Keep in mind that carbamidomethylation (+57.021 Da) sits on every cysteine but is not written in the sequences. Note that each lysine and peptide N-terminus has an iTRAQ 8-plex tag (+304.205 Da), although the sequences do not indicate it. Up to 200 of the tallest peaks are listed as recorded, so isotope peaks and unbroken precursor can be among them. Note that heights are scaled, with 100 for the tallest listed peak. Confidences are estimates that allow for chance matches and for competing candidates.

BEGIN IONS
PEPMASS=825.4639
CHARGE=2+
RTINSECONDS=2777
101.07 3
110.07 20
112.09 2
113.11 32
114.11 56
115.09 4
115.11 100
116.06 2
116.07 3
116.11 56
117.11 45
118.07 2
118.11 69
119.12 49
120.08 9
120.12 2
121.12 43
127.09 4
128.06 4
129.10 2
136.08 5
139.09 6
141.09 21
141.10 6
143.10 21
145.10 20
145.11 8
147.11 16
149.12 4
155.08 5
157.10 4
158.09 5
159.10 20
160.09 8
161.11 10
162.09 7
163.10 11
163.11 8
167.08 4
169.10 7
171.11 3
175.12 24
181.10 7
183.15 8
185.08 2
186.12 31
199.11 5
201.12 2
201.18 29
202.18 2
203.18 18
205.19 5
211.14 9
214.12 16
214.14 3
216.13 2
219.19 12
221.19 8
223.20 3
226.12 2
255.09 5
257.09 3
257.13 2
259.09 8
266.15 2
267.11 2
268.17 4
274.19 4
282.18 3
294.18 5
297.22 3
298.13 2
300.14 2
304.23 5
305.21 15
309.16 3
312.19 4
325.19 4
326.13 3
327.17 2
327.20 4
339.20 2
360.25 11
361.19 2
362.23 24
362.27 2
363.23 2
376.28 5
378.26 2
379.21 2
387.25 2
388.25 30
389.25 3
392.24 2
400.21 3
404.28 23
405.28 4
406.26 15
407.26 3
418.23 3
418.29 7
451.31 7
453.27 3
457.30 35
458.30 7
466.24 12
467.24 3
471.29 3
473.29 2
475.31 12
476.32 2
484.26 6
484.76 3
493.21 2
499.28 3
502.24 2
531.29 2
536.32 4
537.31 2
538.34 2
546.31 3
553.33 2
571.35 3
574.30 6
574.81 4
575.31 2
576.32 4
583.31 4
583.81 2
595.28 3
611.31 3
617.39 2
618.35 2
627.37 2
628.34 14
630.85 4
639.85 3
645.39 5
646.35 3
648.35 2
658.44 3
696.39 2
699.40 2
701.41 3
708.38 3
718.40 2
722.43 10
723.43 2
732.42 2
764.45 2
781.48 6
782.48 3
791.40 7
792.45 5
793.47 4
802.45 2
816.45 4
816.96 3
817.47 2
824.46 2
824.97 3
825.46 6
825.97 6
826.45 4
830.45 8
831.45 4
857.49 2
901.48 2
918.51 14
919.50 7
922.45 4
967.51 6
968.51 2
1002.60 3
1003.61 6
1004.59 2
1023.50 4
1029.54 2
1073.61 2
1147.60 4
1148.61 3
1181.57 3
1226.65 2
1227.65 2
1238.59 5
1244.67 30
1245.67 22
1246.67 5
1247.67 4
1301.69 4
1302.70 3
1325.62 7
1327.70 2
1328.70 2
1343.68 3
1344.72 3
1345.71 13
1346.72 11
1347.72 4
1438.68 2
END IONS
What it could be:
1. TPTQPLLESGFR 90%
Formula: C67[13C]7H120N19[15N]O22
Theoretical neutral mass: 1648.9091 Da
Precursor mass error: +2.5 ppm
Matched intensity: 42%
Cleavages seen: 7 of 11
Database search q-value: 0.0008
Fragment matches: tag reporter 115.11 | tag reporter 118.11 | tag reporter 114.11 | tag reporter 116.11 | tag reporter 119.12 | tag reporter 117.11 | tag reporter 121.12 | tag reporter 113.11 | y11 1244.67 | y1 175.12 | y11 iso1 1245.67 | b1 406.26 | y8 918.51 | a2 475.31 | y4 466.24 | y8 iso1 919.50 | y10^2 574.30 | prec^2 iso1 825.97 | prec^2 825.46 | y11 iso2 1246.67 | y1-17 158.09 | prec-18^2 816.45 | y10^2 iso1 574.81 | y11 iso3 1247.67 | Imm-Q 101.07 | prec-18^2 iso1 816.96 | b1 iso1 407.26 | y5 595.28 | y4 iso1 467.24 | y11-17 1227.65 | y11-18 1226.65 | prec-18^2 iso2 817.47 | b4 732.42 | y8-17 901.48 | Imm-R-17 112.09 | a1 378.26 | tag reporter 120.12 | y9-17 1029.54 | y3 379.21 | a2 iso1 476.32 | y10^2 iso2 575.31

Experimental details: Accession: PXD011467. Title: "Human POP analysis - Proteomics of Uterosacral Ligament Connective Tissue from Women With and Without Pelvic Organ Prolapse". This sample is of Homo sapiens origin. The sample: material: uterosacral ligament connective tissue. The proteins were cleaved with trypsin. Note that the instrument was Q Exactive.